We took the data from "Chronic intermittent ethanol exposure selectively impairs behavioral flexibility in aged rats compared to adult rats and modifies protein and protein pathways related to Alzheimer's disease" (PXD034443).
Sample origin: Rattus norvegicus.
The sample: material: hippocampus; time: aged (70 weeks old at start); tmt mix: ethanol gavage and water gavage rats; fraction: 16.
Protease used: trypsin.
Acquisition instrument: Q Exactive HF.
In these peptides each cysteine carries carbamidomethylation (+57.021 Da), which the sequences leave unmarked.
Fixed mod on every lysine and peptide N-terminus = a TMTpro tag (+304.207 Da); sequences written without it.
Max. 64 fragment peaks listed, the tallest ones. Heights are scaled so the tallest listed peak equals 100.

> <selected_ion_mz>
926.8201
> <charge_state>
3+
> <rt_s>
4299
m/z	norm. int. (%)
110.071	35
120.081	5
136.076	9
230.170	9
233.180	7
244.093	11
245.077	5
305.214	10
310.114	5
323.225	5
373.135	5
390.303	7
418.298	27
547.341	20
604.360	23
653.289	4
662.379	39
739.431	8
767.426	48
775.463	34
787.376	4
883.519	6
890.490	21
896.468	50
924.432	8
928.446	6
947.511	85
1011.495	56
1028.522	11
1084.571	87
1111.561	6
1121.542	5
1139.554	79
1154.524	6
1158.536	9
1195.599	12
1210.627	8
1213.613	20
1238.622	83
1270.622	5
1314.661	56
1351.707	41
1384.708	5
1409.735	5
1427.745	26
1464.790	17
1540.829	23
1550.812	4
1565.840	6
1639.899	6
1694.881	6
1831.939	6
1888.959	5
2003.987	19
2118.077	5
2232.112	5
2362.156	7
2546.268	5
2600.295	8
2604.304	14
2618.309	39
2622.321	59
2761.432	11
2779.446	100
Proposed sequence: IEGYEDQVLITEHGDLGN[Ammonia-loss]GK (confidence 70%)
Peak identities:
  1084.571 y8
  947.511 y7
  1238.622 b8
  1139.554 b7
  1314.661 y10
  1011.495 b6
  896.468 b5
  767.426 b4
  1351.707 b9
  662.379 y4
  110.071 imm H
  775.463 y5
  418.298 b1
  1427.745 y11
  604.360 b3
  1540.829 y12
  890.490 y6
  547.341 b2
  1213.613 y9
  2003.987 b15
  1464.790 b10
  1195.599 y9-H2O
  244.093 DQ internal
  305.214 intact tag
  136.076 imm Y
  1210.627 a8
  739.431 a4
  390.303 a1
  1111.561 a7
  1565.840 b11
  1639.899 y13
  1831.939 b13
  1694.881 b12
  1121.542 b7-H2O
  2232.112 y18
  373.135 EDQ internal
  245.077 ED internal
  310.114 HGD internal
  1409.735 y11-H2O
  1888.959 b14